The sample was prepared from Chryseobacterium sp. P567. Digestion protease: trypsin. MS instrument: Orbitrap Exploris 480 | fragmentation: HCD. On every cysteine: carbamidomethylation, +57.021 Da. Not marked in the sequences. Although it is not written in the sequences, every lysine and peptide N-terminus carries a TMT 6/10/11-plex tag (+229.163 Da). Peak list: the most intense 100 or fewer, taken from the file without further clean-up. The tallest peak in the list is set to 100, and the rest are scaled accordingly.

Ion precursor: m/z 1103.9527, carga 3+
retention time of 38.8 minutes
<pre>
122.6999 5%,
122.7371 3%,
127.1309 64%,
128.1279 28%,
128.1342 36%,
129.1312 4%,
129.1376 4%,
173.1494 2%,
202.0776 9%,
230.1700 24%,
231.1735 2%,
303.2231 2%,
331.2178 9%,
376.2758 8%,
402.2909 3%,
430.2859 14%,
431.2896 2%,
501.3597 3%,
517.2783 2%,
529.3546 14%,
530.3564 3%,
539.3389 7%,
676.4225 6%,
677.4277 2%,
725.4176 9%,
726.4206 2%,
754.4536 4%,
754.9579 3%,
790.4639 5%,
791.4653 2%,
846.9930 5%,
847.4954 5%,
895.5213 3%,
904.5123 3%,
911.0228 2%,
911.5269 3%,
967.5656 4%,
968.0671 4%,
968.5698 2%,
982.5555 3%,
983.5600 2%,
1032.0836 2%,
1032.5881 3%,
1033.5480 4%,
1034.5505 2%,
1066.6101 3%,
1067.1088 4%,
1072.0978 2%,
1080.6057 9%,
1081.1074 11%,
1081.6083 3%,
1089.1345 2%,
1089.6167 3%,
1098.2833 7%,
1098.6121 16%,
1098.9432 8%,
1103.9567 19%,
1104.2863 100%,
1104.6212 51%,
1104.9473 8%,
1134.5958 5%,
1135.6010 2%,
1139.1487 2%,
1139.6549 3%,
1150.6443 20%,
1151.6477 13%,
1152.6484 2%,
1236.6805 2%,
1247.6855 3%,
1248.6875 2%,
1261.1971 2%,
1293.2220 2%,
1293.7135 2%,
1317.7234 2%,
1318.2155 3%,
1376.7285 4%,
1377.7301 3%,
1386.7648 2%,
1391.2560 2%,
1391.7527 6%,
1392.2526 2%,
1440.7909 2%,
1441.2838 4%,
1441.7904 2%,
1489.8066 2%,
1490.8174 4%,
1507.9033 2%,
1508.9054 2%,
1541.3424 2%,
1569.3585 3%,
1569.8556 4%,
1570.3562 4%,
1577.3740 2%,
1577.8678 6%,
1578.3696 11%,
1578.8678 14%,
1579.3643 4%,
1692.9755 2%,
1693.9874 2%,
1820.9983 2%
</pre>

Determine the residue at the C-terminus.
Lysine, symbol K.

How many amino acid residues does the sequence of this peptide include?
The peptide has 23 residues.

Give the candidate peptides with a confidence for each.
1. TVVFNNETIELQGQKPASGIWYK | near certain, 99%

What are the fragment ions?
| m/z | ion |
|---|---|
| 127.1309 | reporter ion |
| 128.1279 | reporter ion |
| 128.1342 | reporter ion |
| 129.1312 | reporter ion |
| 129.1376 | reporter ion |
| 230.1700 | cleaved tag |
| 231.1735 | cleaved tag 13C |
| 303.2231 | a1 |
| 331.2178 | b1 |
| 376.2758 | y1 |
| 402.2909 | a2 |
| 430.2859 | b2 |
| 431.2896 | b2 13C |
| 501.3597 | a3 |
| 529.3546 | b3 |
| 530.3564 | b3 13C |
| 539.3389 | y2 |
| 676.4225 | b4 |
| 677.4277 | b4 13C |
| 725.4176 | y3 |
| 726.4206 | y3 13C |
| 754.4536 | y9²⁺ |
| 754.9579 | y9²⁺ 13C |
| 790.4639 | b5 |
| 791.4653 | b5 13C |
| 846.9930 | y11²⁺ |
| 847.4954 | y11²⁺ 13C |
| 895.5213 | y5 |
| 904.5123 | b6 |
| 911.0228 | y12²⁺ |
| 911.5269 | y12²⁺ 13C |
| 967.5656 | y13²⁺ |
| 968.0671 | y13²⁺ 13C |
| 968.5698 | y13²⁺ 13C2 |
| 982.5555 | y6 |
| 983.5600 | y6 13C |
| 1032.0836 | y14²⁺ |
| 1032.5881 | y14²⁺ 13C |
| 1033.5480 | b7 |
| 1034.5505 | b7 13C |
| 1072.0978 | b15-NH3²⁺ |
| 1080.6057 | b15²⁺ |
| 1081.1074 | b15²⁺ 13C |
| 1081.6083 | b15²⁺ 13C2 |
| 1098.2833 | p-NH3³⁺ |
| 1098.6121 | p-NH3³⁺ 13C |
| 1098.9432 | p-NH3³⁺ 13C2 |
| 1103.9567 | p³⁺ |
| 1134.5958 | b8 |
| 1135.6010 | b8 13C |
| 1139.1487 | y16²⁺ |
| 1139.6549 | y16²⁺ 13C |
| 1150.6443 | y8 |
| 1151.6477 | y8 13C |
| 1152.6484 | y8 13C2 |
| 1236.6805 | b19²⁺ |
| 1247.6855 | b9 |
| 1248.6875 | b9 13C |
| 1293.2220 | b20²⁺ |
| 1293.7135 | b20²⁺ 13C |
| 1317.7234 | y19²⁺ |
| 1318.2155 | y19²⁺ 13C |
| 1376.7285 | b10 |
| 1377.7301 | b10 13C |
| 1391.2560 | y20²⁺ |
| 1391.7527 | y20²⁺ 13C |
| 1392.2526 | y20²⁺ 13C2 |
| 1440.7909 | y21²⁺ |
| 1441.2838 | y21²⁺ 13C |
| 1441.7904 | y21²⁺ 13C2 |
| 1489.8066 | b11 |
| 1490.8174 | b11 13C |
| 1507.9033 | y9 |
| 1508.9054 | y9 13C |
| 1692.9755 | y11 |
| 1693.9874 | y11 13C |

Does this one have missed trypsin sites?
It has none.

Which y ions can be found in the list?
y1, y2, y3, y5, y6, y8, y9, y11, y12, y13, y14, y16, y19, y20 and y21.

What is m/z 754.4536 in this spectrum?
m/z 754.4536 is due to y9²⁺, that is, the last 9 residues (KPASGIWYK), charge 2+.